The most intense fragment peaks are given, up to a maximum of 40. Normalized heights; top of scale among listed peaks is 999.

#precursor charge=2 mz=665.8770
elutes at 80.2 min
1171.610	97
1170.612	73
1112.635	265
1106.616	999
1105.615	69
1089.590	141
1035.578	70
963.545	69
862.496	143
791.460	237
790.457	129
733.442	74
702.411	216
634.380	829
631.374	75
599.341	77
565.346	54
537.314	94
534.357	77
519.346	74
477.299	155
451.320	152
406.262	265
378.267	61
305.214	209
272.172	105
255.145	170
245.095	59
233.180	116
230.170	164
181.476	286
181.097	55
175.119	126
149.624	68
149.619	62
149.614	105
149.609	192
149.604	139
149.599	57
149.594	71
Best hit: (tmtpro)-TAPGAPM(ox)LPR (99%)
Error: -0.4 ppm
Explained intensity: 24%
Bonds covered: 6 of 9
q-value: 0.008
Protein match: Spliceosome associated factor 3, U4/U6 recycling protein (Sart3, Q9JLI8)
Protein positions: 891-900
Taxon: Mus musculus
Precursor neutral mass: 1329.739 Da
Peak identities:
y1: 175.119
y2-17: 255.145
y2: 272.172
cleaved tag: 305.214
a1: 378.267
b1: 406.262
b2: 477.299
y5-64: 565.346
b4: 631.374
b5: 702.411
y8-64: 790.457

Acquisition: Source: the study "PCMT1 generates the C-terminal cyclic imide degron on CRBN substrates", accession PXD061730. The study covers Homo sapiens and Mus musculus. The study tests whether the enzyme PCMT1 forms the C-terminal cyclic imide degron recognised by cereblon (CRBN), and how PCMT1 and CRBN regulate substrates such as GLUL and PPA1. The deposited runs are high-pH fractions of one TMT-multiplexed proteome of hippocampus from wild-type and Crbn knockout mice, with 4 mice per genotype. Conditions of this sample: run type: fraction series; material: hippocampus; tmt channels: wild type and Crbn knockout mice (4 each); fraction: 14. Digestion of the proteins employed trypsin. The instrument was Orbitrap Eclipse, and the fragmentation method was HCD.